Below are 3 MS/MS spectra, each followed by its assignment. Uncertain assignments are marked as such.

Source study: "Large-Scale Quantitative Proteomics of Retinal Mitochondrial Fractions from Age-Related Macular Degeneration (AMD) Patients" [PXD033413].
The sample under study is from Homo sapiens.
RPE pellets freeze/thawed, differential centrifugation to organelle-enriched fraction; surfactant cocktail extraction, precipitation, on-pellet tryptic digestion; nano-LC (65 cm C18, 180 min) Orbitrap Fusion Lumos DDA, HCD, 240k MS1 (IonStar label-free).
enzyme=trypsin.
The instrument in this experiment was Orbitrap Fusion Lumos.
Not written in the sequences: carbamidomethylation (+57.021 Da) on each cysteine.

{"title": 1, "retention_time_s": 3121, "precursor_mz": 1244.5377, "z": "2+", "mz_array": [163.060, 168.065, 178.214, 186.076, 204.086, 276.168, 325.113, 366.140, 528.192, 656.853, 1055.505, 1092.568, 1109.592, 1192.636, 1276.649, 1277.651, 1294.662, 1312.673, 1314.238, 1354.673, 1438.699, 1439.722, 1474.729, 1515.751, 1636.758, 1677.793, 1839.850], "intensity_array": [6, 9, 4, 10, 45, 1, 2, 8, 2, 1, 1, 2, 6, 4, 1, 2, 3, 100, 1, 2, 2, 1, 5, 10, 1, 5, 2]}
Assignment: no confident match

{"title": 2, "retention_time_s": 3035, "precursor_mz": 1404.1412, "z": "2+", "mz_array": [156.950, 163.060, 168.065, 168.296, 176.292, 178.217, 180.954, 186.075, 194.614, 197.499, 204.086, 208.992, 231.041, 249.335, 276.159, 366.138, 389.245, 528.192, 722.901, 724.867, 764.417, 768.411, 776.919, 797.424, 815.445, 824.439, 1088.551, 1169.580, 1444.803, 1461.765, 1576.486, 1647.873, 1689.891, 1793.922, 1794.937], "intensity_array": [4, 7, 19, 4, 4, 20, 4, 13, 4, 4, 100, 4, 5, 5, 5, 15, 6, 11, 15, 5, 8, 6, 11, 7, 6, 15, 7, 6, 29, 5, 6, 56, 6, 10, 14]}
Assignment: not identified

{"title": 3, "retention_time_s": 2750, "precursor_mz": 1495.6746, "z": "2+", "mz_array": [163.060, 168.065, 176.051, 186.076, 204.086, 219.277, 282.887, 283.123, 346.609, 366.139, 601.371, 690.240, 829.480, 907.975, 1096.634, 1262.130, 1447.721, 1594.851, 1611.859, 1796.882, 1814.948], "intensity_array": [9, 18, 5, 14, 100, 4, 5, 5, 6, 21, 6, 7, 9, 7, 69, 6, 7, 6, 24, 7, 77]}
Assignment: AN[+1378.4757]TTQPGIVEGGQVLK (strong, 90%)
Matched peaks:
601.371 → y6
829.480 → y8
1096.634 → y11
168.065 → ox HexNAc-2H2O
186.076 → ox HexNAc-H2O
204.086 → ox HexNAc
366.139 → ox HexHexNAc
907.975 → Y1(2+)
1611.859 → Y0
1814.948 → Y1